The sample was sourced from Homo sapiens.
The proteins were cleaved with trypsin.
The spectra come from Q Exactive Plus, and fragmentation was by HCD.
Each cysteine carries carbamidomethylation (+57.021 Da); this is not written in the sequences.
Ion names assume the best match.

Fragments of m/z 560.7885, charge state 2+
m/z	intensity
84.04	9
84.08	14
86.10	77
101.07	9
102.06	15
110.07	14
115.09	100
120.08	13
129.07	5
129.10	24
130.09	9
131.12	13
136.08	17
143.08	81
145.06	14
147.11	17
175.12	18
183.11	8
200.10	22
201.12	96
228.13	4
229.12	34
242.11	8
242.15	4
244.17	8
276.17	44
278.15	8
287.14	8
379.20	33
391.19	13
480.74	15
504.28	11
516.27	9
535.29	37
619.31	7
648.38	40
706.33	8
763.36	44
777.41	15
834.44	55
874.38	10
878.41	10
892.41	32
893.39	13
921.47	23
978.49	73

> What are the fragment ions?
  147.11 y1
  278.15 y2
  379.20 y3
  535.29 y5
  648.38 y6
  777.41 y7
  834.44 y8
  921.47 y9
  978.49 y10
  143.08 b2
  200.10 b3
  287.14 b4
  129.10 y1-H2O
  130.09 y1-NH3
  480.74 y10-H2O++
  516.27 y11-H2O++
  115.09 a2
  101.07 int. AG-CO
  129.07 int. AG
  145.06 int. GS
  183.11 int. VT-H2O
  201.12 int. VT
  84.04 imm(E-H2O)
  84.08 imm(K-NH3)
  86.10 imm(L/I)
  102.06 imm(E)

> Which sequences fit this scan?
AAGSGELGVTMK (confidence 99%)